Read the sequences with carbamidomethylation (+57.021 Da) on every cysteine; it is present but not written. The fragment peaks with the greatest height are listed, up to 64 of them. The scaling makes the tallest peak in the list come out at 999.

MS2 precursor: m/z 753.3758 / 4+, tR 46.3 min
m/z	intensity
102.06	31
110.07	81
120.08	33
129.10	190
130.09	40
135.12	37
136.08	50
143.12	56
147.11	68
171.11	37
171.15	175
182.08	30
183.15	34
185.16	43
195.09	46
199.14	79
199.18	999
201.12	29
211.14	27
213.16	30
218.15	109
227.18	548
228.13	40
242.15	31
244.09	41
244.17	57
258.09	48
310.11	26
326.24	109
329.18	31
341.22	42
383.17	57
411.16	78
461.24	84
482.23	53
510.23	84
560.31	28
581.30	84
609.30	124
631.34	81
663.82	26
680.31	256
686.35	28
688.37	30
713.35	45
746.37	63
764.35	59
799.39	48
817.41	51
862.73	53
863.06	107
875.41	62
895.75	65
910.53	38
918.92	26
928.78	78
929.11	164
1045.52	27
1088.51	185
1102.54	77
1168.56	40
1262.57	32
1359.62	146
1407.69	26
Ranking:
1. LIVVTDGHPLEGYKEPCGGLEDAVNEAK [confident]
Modifications: only the fixed ones; Error: -0.4 ppm; Protein: Collagen alpha-1(VI) chain (Col6a1, Q04857); Position in protein: 152-179; Observed mass: 3009.474 Da
Assigned peaks:
* 102.06 = imm(E)
* 110.07 = imm(H)
* 129.10 = y1-H2O
* 130.09 = y1-NH3
* 136.08 = imm(Y)
* 143.12 = int(GL-CO)
* 147.11 = y1
* 171.11 = int(GL)
* 171.15 = int(VV-CO)
* 183.15 = int(PL-CO)
* 185.16 = int(IV-CO)
* 195.09 = int(GH)
* 199.14 = int(VV)
* 199.18 = a2
* 201.12 = y2-NH3
* 211.14 = int(PL)
* 213.16 = int(IV)
* 218.15 = y2
* 227.18 = b2
* 228.13 = int(GGL)
* 244.09 = int(NE)
* 258.09 = int(PC)
* 310.11 = int(DGH)
* 326.24 = b3
* 329.18 = y3-H2O
* 411.16 = int(TDGH)
* 461.24 = y4
* 631.34 = y6
* 680.31 = y13^2+
* 688.37 = int(PLEGYK)
* 746.37 = y7
* 862.73 = y24^3+
* 863.06 = y24^3+ iso1
* 875.41 = y8
* 895.75 = y25^3+
* 918.92 = y17^2+
* 928.78 = y26^3+
* 929.11 = y26^3+ iso1
* 1045.52 = y10
* 1088.51 = y20^2+
* 1102.54 = y11
* 1262.57 = y12
* 1359.62 = y13

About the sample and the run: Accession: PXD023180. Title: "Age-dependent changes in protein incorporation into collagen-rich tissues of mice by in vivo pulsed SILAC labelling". Species: Mus musculus. Recorded for this sample: treatment: pulsed SILAC heavy lysine diet. The digesting enzyme was trypsin. The fragments were produced by HCD.